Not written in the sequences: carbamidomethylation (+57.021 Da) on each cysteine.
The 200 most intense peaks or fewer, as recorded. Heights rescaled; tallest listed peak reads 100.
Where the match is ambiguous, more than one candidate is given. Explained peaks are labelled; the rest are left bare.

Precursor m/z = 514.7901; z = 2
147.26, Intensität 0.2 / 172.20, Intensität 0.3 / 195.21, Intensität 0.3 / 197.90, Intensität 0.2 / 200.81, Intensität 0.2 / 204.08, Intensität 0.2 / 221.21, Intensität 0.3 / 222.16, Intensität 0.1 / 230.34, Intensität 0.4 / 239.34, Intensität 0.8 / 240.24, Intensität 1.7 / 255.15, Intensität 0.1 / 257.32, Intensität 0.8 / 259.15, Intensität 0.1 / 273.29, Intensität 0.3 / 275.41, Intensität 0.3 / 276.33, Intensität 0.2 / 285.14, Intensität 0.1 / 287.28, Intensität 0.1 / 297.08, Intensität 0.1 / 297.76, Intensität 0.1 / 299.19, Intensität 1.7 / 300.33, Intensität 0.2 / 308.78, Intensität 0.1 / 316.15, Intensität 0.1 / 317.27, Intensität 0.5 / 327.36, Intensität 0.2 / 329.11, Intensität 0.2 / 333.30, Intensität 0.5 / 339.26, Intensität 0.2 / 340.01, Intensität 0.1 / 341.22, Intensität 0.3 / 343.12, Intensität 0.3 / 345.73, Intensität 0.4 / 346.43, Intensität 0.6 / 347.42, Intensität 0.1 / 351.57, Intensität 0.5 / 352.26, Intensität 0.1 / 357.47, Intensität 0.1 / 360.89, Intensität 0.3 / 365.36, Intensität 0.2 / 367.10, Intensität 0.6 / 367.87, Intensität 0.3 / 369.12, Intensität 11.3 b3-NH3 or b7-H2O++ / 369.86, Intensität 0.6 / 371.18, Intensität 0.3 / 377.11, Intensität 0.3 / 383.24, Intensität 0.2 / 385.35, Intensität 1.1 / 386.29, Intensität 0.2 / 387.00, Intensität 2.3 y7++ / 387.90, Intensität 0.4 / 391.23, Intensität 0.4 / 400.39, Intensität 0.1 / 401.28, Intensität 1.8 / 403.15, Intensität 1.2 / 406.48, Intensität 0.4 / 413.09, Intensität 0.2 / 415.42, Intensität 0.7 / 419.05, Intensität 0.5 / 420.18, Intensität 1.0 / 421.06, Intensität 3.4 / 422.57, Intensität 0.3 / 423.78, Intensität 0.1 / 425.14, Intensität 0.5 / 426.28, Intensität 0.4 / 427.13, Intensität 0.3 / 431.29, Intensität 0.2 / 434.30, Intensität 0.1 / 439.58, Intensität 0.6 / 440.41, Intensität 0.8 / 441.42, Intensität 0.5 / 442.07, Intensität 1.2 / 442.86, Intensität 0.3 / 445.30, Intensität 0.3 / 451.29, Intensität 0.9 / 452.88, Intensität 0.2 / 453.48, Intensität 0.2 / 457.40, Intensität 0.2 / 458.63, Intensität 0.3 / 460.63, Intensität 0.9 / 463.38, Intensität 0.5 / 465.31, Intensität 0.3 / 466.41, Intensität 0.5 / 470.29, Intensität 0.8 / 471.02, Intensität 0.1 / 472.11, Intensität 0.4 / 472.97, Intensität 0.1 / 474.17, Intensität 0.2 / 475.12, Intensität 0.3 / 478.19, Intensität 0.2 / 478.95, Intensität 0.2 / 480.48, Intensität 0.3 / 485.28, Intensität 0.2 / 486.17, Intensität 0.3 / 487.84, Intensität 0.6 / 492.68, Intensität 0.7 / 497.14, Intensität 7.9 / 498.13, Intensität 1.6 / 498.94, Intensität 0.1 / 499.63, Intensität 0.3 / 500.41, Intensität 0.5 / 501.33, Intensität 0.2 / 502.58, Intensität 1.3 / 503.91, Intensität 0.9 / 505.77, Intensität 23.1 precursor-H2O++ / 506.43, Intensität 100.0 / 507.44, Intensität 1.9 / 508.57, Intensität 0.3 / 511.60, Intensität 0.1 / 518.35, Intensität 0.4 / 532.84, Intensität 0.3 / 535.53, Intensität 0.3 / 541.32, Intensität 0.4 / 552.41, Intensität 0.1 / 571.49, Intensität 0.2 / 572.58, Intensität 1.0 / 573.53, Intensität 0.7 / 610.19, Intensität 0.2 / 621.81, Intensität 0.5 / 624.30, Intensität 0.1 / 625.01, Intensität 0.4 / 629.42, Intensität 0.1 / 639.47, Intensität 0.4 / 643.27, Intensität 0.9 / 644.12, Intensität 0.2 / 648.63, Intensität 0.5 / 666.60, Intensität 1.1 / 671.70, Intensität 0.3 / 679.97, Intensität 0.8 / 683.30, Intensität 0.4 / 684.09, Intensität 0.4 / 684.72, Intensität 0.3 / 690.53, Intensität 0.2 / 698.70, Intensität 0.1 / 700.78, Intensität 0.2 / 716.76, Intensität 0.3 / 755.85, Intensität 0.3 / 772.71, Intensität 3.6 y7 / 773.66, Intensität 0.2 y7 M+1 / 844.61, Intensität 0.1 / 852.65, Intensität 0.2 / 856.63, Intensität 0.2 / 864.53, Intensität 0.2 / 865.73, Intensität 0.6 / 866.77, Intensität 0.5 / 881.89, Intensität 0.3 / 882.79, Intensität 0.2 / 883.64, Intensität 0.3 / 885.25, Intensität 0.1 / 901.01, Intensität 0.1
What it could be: {"QKEAPEAKK": 0.90}
PTMs: none | Calculated monoisotopic mass: 1027.5662 Da | Matched intensity: 19% | Cleavages seen: 1 of 8 | Protein: Nucleolin (Ncl, P09405) | Protein positions: 289-297 | Taxon: Mus musculus | Residues the ladder does not order: Q1-K2, E3-K9

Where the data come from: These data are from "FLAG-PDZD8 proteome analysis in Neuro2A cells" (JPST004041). The sample was sourced from Mus musculus. Recorded for this sample: strain: Neuro2A; material: cells; extract: anti-FLAG immunoprecipitate, SDS-PAGE. The protease used was trypsin. The spectra were recorded on LTQ Orbitrap. Expect fragment mass errors of up to 0.5 m/z.